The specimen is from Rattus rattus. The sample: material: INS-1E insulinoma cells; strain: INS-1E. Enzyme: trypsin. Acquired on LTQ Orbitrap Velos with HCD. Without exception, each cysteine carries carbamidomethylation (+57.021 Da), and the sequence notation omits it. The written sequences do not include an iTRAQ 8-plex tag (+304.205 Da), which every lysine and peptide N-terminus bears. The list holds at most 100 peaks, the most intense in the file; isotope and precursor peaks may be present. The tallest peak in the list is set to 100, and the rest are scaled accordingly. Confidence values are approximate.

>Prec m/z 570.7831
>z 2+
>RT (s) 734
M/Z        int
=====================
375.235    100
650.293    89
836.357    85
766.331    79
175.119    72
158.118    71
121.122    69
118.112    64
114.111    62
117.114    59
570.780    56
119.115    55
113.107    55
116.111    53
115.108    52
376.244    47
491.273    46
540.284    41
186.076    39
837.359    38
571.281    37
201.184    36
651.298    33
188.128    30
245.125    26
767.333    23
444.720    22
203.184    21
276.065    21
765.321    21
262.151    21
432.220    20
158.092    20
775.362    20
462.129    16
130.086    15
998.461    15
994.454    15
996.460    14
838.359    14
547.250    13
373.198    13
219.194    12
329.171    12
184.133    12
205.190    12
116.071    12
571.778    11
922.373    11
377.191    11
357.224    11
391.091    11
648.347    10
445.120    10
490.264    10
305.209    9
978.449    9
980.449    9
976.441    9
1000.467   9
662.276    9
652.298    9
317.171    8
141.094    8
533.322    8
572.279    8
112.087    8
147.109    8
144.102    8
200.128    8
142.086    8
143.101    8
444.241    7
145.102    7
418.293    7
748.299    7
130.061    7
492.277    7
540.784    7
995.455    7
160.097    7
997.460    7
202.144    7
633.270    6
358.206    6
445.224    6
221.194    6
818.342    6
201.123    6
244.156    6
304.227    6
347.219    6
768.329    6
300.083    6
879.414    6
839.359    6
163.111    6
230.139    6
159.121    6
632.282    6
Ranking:
#1 ADCDISR - 0.99
PTMs: only the fixed ones
Precursor mass error: -2.7 ppm
Explained intensity: 58%
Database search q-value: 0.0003
From protein: Myosin phosphatase Rho-interacting protein (Mprip, Q9ERE6)
Location: 959-965
Residues whose order the peaks leave open: none
Peak labels: y(1) at 175.119; y(2) at 262.151; y(3) at 375.235; y(4) at 490.264; y(5) at 650.293; y(6) at 765.321; b(1) at 376.244; b(2) at 491.273; b(4) at 766.331; b(5) at 879.414; y(1)-NH3 at 158.092; y(2)-NH3 at 245.125; y(3)-H2O at 357.224; y(3)-NH3 at 358.206; y(5)-H2O at 632.282; y(5)-NH3 at 633.270; prec++ at 570.780; int(DCD) at 391.091; imm R-NH3 at 112.087; intact tag at 305.209; reporter at 113.107; reporter at 114.111; reporter at 115.108; reporter at 116.111; reporter at 117.114; reporter at 118.112; reporter at 119.115; reporter at 121.122; b(2) isotope at 492.277; prec++ isotope at 571.281; prec++ 2nd isotope at 571.778; prec++ 3rd isotope at 572.279; y(5) isotope at 651.298; y(5) 2nd isotope at 652.298; b(4) isotope at 767.333; b(4) 2nd isotope at 768.329